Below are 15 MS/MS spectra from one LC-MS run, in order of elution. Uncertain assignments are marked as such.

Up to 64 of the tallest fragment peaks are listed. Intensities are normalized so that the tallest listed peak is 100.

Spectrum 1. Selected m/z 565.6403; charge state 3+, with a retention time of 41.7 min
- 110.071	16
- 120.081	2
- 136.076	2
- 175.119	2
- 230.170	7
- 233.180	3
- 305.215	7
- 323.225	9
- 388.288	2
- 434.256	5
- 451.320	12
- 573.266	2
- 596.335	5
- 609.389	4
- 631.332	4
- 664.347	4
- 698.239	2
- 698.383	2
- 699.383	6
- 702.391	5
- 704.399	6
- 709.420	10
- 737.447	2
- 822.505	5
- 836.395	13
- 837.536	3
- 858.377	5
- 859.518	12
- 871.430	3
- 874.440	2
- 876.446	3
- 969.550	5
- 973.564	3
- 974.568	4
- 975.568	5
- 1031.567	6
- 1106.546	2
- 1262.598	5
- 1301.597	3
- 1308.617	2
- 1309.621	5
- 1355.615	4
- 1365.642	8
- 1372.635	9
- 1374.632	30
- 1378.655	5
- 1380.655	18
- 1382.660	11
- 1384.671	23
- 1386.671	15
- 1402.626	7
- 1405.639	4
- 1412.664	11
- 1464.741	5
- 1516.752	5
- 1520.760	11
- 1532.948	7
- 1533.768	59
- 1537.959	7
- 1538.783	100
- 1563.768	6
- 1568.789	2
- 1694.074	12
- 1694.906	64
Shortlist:
  (+304.21)-ETEGDVTSVK(+304.21) and a sodium ion in place of a proton (+21.982 Da), position not fixed by the fragments (confidence 30%)
Annotated peaks: cleaved tag 305.215 | b1 434.256 | y1 451.320 | y9(2+) 631.332 | b3 664.347 | y5 837.536 | b5 858.377 | y7 1031.567 | parent 1694.906

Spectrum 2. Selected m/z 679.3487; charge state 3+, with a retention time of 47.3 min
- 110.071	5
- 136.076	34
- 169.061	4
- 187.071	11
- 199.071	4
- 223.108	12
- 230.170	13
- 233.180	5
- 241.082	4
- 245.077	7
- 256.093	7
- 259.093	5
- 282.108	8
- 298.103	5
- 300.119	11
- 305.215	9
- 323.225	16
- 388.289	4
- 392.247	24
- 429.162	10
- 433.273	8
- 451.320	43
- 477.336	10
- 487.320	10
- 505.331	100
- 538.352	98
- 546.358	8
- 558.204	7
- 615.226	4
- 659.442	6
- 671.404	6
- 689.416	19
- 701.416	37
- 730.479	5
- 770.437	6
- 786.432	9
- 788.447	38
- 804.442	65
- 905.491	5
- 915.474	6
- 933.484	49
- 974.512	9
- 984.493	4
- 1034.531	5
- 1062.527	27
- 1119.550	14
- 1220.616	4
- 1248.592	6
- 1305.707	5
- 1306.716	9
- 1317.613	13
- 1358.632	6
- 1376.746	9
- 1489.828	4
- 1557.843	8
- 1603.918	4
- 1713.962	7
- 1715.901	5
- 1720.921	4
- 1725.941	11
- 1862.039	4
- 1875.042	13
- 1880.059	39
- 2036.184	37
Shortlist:
  (+304.21)-SLPSDEEGESYSK(+304.21) (confidence 99%)
Annotated peaks: immonium Y 136.076 | internal EG-18 169.061 | internal EG 187.071 | internal EE-18 241.082 | internal DE 245.077 | internal EE 259.093 | internal PSD-18 282.108 | internal PSD 300.119 | cleaved tag 305.215 | b1 392.247 | internal PSDE 429.162 | y1 451.320 | a2 477.336 | b2-18 487.320 | b2 505.331 | y2 538.352 | internal PSDEE 558.204 | internal PSDEEG 615.226 | b4-18 671.404 | b4 689.416 | y3 701.416 | y4-18 770.437 | b5-18 786.432 | y4 788.447 | b5 804.442 | a6 905.491 | b6-18 915.474 | b6 933.484 | y6 974.512 | a7 1034.531 | b7 1062.527 | b8 1119.550 | b9 1248.592 | b10-18 1317.613

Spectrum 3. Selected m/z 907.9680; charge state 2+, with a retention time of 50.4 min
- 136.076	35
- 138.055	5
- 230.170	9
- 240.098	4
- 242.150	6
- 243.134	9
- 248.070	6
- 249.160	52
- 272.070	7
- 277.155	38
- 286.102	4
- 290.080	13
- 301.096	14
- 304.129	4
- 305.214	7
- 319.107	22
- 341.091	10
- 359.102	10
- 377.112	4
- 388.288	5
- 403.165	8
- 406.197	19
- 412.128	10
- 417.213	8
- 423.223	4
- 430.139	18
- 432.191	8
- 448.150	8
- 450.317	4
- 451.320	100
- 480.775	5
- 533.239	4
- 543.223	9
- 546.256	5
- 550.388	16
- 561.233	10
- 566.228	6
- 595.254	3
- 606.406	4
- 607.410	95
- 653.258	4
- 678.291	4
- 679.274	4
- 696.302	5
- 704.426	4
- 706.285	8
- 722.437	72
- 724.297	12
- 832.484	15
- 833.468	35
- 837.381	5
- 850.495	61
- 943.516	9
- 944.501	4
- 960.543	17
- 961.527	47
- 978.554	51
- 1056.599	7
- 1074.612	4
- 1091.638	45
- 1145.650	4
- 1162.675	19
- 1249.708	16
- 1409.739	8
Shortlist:
  YLEC(+57.02)SALQQDGVK(+304.21) (confidence 99%)
Annotated peaks: immonium Y 136.076 | internal LQ 242.150 | internal LE 243.134 | internal C(+57.02)S 248.070 | a2 249.160 | internal EC(+57.02)-18 272.070 | b2 277.155 | internal EC(+57.02) 290.080 | internal C(+57.02)SA-18 301.096 | cleaved tag 305.214 | internal C(+57.02)SA 319.107 | internal EC(+57.02)S-18 359.102 | internal EC(+57.02)S 377.112 | internal LEC(+57.02) 403.165 | b3 406.197 | internal C(+57.02)SAL 432.191 | internal EC(+57.02)SA 448.150 | y1 451.320 | y6-18(2+) 480.775 | y2 550.388 | b4 566.228 | y3 607.410 | b5 653.258 | a6 696.302 | y4-18 704.426 | b6-18 706.285 | y4 722.437 | b6 724.297 | y5-18 832.484 | y5-17 833.468 | b7 837.381 | y5 850.495 | y6-18 960.543 | y6-17 961.527 | y6 978.554 | y7-17 1074.612 | y7 1091.638 | y8-17 1145.650 | y8 1162.675 | y9 1249.708 | y10 1409.739

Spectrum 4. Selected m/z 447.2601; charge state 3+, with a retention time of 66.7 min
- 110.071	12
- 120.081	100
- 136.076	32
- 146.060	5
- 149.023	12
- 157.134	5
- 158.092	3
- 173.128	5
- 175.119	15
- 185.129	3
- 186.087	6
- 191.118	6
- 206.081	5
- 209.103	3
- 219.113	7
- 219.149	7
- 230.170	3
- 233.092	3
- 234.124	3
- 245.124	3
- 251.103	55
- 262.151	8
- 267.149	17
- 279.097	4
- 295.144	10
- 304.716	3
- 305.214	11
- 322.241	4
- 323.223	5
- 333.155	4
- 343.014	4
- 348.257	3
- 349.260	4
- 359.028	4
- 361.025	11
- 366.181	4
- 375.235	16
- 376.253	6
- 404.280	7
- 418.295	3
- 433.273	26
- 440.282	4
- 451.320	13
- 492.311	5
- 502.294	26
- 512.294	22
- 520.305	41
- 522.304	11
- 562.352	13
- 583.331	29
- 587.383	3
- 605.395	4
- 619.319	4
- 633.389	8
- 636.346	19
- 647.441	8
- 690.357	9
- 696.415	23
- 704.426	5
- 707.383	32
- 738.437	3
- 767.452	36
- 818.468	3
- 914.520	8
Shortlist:
  (+304.21)-QSIANFLSR (confidence 99%)
Annotated peaks: immonium F 120.081 | internal IA-28 157.134 | y1-17 158.092 | y1 175.119 | internal IA 185.129 | internal AN 186.087 | y2-17 245.124 | y2 262.151 | cleaved tag 305.214 | internal ANF 333.155 | y3 375.235 | b1 433.273 | a2 492.311 | b2-18 502.294 | b2 520.305 | y4 522.304 | a3 605.395 | y5-17 619.319 | b3 633.389 | y5 636.346 | y6-17 690.357 | b4 704.426 | y6 707.383 | b5 818.468

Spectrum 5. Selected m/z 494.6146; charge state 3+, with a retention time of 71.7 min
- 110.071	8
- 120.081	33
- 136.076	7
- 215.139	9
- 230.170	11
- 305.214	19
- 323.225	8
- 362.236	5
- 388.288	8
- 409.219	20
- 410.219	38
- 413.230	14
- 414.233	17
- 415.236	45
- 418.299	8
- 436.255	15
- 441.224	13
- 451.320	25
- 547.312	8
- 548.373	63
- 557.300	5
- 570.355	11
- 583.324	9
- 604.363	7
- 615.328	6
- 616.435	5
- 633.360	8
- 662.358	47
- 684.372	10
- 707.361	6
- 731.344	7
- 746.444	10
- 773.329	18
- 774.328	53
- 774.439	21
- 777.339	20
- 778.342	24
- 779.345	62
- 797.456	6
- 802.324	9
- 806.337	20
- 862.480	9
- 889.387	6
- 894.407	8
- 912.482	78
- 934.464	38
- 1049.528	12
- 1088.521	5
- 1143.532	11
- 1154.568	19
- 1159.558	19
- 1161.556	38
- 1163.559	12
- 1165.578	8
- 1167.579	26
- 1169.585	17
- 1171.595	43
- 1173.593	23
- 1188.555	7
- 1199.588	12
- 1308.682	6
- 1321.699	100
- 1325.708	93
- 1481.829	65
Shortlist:
  (+304.21)-MFTIDPK(+304.21), carrying a sodium ion in place of a proton (+21.982 Da) at an undetermined site (confidence 40%)
Annotated peaks: immonium F 120.081 | cleaved tag 305.214 | b1 436.255 | y1 451.320 | y2 548.373 | b2 583.324 | b3 684.372 | b4 797.456 | b5 934.464 | parent 1481.829

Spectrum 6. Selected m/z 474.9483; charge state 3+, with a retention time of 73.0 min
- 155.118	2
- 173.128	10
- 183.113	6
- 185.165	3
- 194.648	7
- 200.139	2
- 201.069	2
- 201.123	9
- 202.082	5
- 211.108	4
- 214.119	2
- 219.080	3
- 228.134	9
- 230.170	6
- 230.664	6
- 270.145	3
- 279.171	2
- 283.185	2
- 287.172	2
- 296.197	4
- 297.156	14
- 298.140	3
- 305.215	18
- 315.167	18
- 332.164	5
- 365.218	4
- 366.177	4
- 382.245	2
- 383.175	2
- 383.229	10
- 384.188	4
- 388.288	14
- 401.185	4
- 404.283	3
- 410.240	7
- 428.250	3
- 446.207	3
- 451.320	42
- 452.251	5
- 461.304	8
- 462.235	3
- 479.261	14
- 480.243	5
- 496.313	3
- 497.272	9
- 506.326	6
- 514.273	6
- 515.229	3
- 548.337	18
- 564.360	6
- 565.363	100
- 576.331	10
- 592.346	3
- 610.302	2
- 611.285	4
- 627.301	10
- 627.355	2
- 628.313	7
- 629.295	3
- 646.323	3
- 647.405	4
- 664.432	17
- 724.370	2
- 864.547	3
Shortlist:
  LNSLMSLVNK(+304.21) (confidence 99%)
Annotated peaks: internal SL-28 173.128 | internal SL-18 183.113 | a2 200.139 | internal MS-18 201.069 | internal SL 201.123 | internal NS 202.082 | b2-17 211.108 | internal VN 214.119 | internal MS 219.080 | b2 228.134 | y2(2+) 283.185 | a3 287.172 | b3-18 297.156 | b3-17 298.140 | cleaved tag 305.215 | b3 315.167 | internal SLM 332.164 | b4-18 410.240 | b4 428.250 | internal NSLM 446.207 | y1 451.320 | y2-17 548.337 | y2 565.363 | b6-18 628.313 | b6-17 629.295 | b6 646.323 | y3-17 647.405 | y3 664.432 | y5 864.547

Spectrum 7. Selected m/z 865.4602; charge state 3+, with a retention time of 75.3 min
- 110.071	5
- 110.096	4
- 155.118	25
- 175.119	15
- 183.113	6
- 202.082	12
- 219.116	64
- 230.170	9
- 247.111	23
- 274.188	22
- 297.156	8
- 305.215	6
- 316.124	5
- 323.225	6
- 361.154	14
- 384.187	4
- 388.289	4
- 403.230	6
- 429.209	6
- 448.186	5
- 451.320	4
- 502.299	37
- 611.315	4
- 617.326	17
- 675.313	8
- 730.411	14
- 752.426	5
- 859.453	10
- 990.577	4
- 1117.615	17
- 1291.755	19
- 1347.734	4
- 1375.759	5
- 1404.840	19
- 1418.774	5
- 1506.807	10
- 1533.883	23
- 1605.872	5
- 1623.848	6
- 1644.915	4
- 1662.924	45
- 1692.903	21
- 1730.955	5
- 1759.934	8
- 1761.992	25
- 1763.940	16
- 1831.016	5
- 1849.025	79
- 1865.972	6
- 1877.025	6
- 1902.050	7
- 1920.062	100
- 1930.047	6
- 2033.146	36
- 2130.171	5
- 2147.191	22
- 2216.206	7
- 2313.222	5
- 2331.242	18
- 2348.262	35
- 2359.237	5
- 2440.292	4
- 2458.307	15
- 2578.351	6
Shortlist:
  M(+15.99)VNSNLASVEELK(+304.21)EIDVEVR (confidence 99%)
Annotated peaks: y1 175.119 | b2-64 183.113 | internal NS 202.082 | a2 219.116 | b2 247.111 | y2 274.188 | b3-64 297.156 | cleaved tag 305.215 | internal NSN 316.124 | b3 361.154 | b4-64 384.187 | y3 403.230 | internal NSNL 429.209 | b4 448.186 | y4 502.299 | b6-64 611.315 | y5 617.326 | b6 675.313 | y6 730.411 | y7 859.453 | y17(2+) 1117.615 | y8 1291.755 | y9 1404.840 | y10 1533.883 | y11-18 1644.915 | y11 1662.924 | y12 1761.992 | y13-18 1831.016 | y13 1849.025 | y14-18 1902.050 | y14 1920.062 | y15 2033.146 | y16-17 2130.171 | y16 2147.191 | y17-18 2216.206 | y18-17 2331.242 | y18 2348.262

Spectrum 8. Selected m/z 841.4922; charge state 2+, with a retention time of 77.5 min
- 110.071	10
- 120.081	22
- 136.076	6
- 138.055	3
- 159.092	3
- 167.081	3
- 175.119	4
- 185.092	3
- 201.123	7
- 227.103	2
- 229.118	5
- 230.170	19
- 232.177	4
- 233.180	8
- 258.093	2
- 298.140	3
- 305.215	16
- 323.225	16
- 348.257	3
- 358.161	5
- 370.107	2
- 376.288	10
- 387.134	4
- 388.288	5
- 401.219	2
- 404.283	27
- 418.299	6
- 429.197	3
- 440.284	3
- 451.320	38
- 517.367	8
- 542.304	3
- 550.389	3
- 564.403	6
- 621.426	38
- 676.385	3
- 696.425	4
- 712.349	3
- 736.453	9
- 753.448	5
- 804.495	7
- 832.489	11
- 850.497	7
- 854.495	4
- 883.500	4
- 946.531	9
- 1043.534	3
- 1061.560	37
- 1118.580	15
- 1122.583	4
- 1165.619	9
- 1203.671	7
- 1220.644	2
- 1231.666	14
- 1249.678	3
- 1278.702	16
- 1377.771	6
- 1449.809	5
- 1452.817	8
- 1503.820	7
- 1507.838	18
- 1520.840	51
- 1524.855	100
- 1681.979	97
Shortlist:
  (+304.21)-VIN(-17.03)AFNDGLK(+304.21) (confidence 70%)
Annotated peaks: immonium F 120.081 | cleaved tag 305.215 | a1 376.288 | b1 404.283 | y1 451.320 | b2 517.367 | y2 564.403 | y3 621.426 | y4 736.453 | a5 804.495 | b5 832.489 | y5 850.497 | b6 946.531 | b7 1061.560 | b8 1118.580 | y8 1165.619 | a9 1203.671 | b9 1231.666 | y9 1278.702 | parent 1681.979

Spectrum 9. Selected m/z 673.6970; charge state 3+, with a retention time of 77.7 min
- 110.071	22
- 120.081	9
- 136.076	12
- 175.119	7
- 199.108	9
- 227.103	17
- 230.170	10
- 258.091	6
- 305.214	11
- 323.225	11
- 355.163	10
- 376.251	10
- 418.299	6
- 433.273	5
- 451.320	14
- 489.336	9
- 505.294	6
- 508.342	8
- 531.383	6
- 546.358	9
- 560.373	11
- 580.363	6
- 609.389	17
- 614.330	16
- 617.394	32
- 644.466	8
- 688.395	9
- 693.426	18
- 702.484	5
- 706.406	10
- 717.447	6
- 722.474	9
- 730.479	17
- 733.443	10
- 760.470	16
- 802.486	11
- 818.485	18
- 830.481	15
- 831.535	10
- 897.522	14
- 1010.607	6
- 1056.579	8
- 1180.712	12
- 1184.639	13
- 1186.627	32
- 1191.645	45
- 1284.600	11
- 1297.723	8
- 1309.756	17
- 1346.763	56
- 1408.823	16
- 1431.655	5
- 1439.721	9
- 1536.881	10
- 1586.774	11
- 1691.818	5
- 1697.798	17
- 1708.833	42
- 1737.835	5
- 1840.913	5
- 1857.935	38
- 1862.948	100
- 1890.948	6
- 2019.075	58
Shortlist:
  (+304.21)-AELVLIDEDDEK(+304.21) + a sodium ion in place of a proton (+21.982 Da) (site open) (confidence 40%)
Annotated peaks: cleaved tag 305.214 | b1 376.251 | y1 451.320 | b2 505.294 | y2 580.363 | b4 717.447 | b10 1439.721 | parent 2019.075

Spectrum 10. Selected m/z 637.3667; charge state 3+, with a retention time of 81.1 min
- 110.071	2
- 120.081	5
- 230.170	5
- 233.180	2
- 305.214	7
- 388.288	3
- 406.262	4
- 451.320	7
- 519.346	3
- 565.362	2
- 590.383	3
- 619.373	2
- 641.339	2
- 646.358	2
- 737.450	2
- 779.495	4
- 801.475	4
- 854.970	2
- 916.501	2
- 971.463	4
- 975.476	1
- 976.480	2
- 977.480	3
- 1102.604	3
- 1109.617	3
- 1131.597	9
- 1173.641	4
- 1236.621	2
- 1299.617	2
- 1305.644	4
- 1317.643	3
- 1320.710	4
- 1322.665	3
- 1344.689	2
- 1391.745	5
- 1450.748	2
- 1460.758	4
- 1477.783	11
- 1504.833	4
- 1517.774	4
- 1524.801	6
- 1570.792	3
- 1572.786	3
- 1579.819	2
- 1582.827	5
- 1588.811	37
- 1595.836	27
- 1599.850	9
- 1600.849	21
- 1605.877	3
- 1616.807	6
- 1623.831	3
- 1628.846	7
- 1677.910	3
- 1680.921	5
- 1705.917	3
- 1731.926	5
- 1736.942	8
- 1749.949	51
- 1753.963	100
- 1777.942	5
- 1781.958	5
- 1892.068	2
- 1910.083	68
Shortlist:
  (+304.21)-TLAFASVDLTNK(+304.21) plus a sodium ion in place of a proton (+21.982 Da), site not determined (confidence 40%)
Annotated peaks: immonium F 120.081 | cleaved tag 305.214 | b1 406.262 | y1 451.320 | b2 519.346 | y2 565.362 | b3 590.383 | b4 737.450 | y4 779.495 | y5 916.501 | y7 1102.604 | b8 1131.597 | y8 1173.641 | y9 1320.710 | y10 1391.745 | y11 1504.833 | parent 1910.083

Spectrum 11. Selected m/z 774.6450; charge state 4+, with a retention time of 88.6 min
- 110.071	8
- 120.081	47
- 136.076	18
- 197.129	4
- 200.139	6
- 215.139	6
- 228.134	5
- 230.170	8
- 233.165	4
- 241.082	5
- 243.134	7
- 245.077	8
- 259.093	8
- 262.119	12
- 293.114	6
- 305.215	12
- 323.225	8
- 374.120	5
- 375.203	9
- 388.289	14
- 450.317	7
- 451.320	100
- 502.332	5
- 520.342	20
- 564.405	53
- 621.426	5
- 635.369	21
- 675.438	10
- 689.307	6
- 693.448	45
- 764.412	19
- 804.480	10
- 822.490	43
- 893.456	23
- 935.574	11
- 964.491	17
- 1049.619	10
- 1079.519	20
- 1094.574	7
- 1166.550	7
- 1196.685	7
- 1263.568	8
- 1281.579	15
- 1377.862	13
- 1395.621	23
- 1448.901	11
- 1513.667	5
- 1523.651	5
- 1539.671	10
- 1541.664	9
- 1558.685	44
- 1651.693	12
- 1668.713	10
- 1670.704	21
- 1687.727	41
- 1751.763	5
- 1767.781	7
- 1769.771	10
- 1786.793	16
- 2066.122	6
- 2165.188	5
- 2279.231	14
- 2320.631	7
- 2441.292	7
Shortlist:
  SK(+304.21)DEEADSDNYEVLFNLEELK(+304.21) (confidence 99%)
Annotated peaks: immonium F 120.081 | immonium Y 136.076 | internal NL-28 200.139 | internal LE-28 215.139 | internal NL 228.134 | internal EE-18 241.082 | internal LE 243.134 | internal DE 245.077 | internal EE 259.093 | internal FN 262.119 | internal YE 293.114 | cleaved tag 305.215 | internal DEE 374.120 | internal LFN 375.203 | y1 451.320 | b2-18 502.332 | b2 520.342 | y2 564.405 | b3 635.369 | y3-18 675.438 | b10-18(2+) 689.307 | y3 693.448 | b4 764.412 | y4-18 804.480 | y4 822.490 | b5 893.456 | y5 935.574 | b6 964.491 | y6 1049.619 | b7 1079.519 | b8 1166.550 | y7 1196.685 | b9-18 1263.568 | b9 1281.579 | b10 1395.621 | b11-17 1541.664 | b11 1558.685 | b12-17 1670.704 | b12 1687.727 | b13-17 1769.771 | b13 1786.793

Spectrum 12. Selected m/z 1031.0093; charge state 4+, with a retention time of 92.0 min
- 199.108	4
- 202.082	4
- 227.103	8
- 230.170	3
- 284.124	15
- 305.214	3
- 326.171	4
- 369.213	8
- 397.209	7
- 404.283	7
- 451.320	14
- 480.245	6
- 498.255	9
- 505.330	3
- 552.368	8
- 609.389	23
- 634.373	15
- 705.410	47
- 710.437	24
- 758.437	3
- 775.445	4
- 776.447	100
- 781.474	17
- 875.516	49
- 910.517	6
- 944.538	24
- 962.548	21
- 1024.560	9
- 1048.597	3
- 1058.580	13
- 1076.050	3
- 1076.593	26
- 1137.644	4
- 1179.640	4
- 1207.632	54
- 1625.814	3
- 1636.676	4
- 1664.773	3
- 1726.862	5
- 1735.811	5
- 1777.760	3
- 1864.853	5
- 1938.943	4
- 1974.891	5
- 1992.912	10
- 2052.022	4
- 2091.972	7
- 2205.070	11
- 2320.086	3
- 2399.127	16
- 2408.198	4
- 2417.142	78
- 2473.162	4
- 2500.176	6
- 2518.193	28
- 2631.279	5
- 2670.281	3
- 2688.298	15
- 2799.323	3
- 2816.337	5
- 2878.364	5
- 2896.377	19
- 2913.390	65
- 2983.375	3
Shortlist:
  (+304.21)-VTEAAVSNMPEGLTPDLVQEAC(+57.02)ESELNEATGTK(+304.21) + a sodium ion in place of a proton (+21.982 Da) (site open) (confidence 90%)
Annotated peaks: internal TP 199.108 | internal SN 202.082 | internal PE 227.103 | internal PEG 284.124 | cleaved tag 305.214 | internal PDL 326.171 | internal GLTP 369.213 | internal PEGL 397.209 | b1 404.283 | y1 451.320 | internal PEGLT 498.255 | b2 505.330 | y2 552.368 | y3 609.389 | b3 634.373 | b4 705.410 | y4 710.437 | b5-18 758.437 | b5 776.447 | y5 781.474 | b6 875.516 | y6 910.517 | b7-18 944.538 | b7 962.548 | y7 1024.560 | a8 1048.597 | b8-18 1058.580 | b8 1076.593 | y8 1137.644 | a9 1179.640 | b9 1207.632 | y12 1664.773 | y13 1735.811 | y14 1864.853 | y15-18 1974.891 | y15 1992.912 | y16 2091.972 | y17 2205.070 | y18 2320.086 | y19-18 2399.127 | y19 2417.142 | y20-18 2500.176 | y20 2518.193 | y21 2631.279 | y22-18 2670.281 | y22 2688.298 | y23-18 2799.323 | y24-18 2896.377

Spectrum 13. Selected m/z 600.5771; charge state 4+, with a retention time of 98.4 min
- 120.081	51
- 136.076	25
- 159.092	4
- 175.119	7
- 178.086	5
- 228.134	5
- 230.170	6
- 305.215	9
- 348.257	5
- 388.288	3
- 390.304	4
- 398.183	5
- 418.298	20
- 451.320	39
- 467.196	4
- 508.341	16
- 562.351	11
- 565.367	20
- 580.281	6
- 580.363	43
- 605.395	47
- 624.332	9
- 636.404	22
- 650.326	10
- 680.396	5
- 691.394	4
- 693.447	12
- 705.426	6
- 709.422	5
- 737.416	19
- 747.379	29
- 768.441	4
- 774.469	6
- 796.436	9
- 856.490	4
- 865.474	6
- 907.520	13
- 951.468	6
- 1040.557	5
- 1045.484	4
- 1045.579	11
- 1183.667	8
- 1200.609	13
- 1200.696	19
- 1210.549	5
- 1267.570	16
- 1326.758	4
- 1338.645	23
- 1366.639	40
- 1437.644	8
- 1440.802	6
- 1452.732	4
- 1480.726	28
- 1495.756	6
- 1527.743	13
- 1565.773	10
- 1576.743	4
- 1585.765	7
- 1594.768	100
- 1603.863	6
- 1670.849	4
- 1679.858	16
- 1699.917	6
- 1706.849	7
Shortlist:
  (+304.21)-LFAC(+57.02)YNDGVINLLEK(+304.21) plus a sodium ion in place of a proton (+21.982 Da), site not determined (confidence 90%)
Annotated peaks: immonium F 120.081 | immonium Y 136.076 | cleaved tag 305.215 | a1 390.304 | b1 418.298 | y1 451.320 | y2-18 562.351 | b2 565.367 | y2 580.363 | b3 636.404 | y3 693.447 | a4 768.441 | b4 796.436 | b7 1210.549 | b8 1267.570 | y9 1326.758 | a9 1338.645 | b9 1366.639 | y10 1440.802 | b11-17 1576.743 | y11 1603.863 | b12 1706.849

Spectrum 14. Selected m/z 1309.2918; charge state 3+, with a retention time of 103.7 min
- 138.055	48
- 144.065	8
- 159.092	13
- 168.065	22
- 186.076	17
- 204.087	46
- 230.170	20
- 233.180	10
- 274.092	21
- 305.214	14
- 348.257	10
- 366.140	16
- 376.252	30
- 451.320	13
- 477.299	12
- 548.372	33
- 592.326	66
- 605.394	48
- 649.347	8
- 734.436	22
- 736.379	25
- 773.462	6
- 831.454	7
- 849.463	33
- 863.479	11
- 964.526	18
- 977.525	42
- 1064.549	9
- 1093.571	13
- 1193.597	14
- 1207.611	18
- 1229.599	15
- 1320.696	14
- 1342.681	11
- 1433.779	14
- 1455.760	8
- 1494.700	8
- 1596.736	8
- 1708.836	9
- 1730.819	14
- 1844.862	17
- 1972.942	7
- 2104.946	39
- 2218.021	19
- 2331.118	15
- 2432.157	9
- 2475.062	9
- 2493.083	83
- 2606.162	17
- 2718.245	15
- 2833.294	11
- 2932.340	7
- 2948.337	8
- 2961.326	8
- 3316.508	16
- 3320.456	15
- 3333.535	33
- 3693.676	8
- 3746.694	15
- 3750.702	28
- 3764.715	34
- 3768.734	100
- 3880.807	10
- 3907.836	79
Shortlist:
  (+304.21)-ATDGSLQSEDWTLNMEIC(+57.02)DIINETEEGPK(+304.21) and a sodium ion in place of a proton (+21.982 Da), position not fixed by the fragments (confidence 90%)
Annotated peaks: immonium W 159.092 | cleaved tag 305.214 | a1 348.257 | b1 376.252 | y1 451.320 | b2 477.299 | y2 548.372 | b3 592.326 | y3 605.394 | b4 649.347 | y4 734.436 | b5 736.379 | b6-18 831.454 | b6 849.463 | y5 863.479 | y6 964.526 | b7 977.525 | b8 1064.549 | y7 1093.571 | b9 1193.597 | y8 1207.611 | y9 1320.696 | y10 1433.779 | b11 1494.700 | b13 1708.836 | y12 1730.819 | y14 1972.942 | y16 2218.021 | y17 2331.118 | y18 2432.157 | b19-18 2475.062 | b19 2493.083 | b20 2606.162 | b22 2833.294 | y26-18 3316.508

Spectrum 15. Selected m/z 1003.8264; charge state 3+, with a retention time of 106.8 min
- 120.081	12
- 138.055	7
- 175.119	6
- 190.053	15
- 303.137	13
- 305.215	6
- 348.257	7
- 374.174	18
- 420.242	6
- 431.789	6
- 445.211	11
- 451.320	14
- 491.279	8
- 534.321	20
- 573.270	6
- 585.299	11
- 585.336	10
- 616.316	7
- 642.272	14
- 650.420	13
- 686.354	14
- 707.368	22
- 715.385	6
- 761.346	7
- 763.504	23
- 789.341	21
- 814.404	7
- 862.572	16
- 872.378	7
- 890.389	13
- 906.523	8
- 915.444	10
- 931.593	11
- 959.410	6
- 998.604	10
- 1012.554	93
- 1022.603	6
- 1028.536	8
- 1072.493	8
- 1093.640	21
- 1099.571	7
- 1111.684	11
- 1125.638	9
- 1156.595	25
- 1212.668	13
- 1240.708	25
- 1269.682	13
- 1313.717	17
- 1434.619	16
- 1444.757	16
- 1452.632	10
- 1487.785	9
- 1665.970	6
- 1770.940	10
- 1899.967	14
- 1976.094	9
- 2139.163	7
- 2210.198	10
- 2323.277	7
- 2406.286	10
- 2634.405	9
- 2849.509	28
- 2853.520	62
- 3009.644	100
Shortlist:
  (+304.21)-DAC(+47.98)FTSLM(+15.99)NTLMTSLPSLVQQQGR (confidence 90%)
Annotated peaks: immonium F 120.081 | y1 175.119 | cleaved tag 305.215 | b1 420.242 | b2 491.279 | y5 616.316 | b3 642.272 | y6 715.385 | a4 761.346 | b4 789.341 | b5-18 872.378 | b5 890.389 | b6-18 959.410 | y9 1012.554 | b7-18 1072.493 | y10 1125.638 | y11 1212.668 | y12 1313.717 | b10-18 1434.619 | y13 1444.757 | b10 1452.632

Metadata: Source organism: Rattus norvegicus. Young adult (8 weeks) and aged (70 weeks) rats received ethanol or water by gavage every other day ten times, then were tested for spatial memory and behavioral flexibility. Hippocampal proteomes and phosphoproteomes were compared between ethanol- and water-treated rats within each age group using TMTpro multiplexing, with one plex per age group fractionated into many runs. Recorded for this sample: material: hippocampus; time: young adult (8 weeks old at start); tmt mix: ethanol gavage and water gavage rats; fraction: 14. The digesting enzyme was trypsin. Data were collected on Q Exactive HF.